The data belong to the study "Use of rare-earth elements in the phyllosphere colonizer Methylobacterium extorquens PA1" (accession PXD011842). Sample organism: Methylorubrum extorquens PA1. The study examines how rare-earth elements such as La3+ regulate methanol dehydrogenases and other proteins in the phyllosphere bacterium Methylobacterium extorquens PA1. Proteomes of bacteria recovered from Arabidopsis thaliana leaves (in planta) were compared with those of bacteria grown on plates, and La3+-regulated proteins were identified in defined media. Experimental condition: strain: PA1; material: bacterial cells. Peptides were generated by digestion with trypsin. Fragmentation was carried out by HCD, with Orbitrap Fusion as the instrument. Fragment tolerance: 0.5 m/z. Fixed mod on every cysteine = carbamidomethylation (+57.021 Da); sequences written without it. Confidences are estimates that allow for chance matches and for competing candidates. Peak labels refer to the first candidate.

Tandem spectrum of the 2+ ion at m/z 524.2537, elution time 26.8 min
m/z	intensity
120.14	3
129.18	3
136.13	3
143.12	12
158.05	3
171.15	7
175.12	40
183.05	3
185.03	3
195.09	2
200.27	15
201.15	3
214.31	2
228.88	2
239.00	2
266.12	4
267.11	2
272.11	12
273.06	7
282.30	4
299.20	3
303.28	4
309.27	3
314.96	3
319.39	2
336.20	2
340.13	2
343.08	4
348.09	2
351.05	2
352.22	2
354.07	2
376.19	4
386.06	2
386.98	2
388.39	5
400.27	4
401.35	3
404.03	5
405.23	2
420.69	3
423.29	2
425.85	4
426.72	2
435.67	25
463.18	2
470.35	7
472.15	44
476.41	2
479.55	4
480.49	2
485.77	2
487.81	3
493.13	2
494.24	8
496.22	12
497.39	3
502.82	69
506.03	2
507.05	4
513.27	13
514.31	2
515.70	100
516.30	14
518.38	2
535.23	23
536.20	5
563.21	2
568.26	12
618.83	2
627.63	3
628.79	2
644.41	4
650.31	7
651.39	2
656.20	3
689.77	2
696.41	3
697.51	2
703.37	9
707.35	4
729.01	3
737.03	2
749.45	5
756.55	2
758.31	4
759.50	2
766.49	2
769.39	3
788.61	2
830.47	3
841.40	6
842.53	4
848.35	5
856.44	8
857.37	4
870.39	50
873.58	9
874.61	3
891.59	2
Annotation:
* 175.12 = y(1)
* 200.27 = b(1)
* 272.11 = y(2)-18
* 282.30 = b(2)-17
* 299.20 = b(2)
* 496.22 = b(4)-17
* 497.39 = b(4)-17 isotope
* 513.27 = b(4)
* 514.31 = b(4) isotope
* 515.70 = prec-18^2
* 535.23 = y(4)
* 536.20 = y(4) isotope
* 644.41 = b(5)
* 650.31 = y(5)
* 651.39 = y(5) isotope
* 749.45 = y(6)
* 758.31 = b(6)
* 759.50 = b(6) isotope
* 830.47 = y(7)-18
* 848.35 = y(7)
* 856.44 = b(7)-17
* 857.37 = b(7)-17 isotope
* 873.58 = b(7)
* 874.61 = b(7) isotope
Proposed sequence: (carb)-RVVDMNDR
Confidence: more likely than not
Precursor neutral mass: 1046.493 Da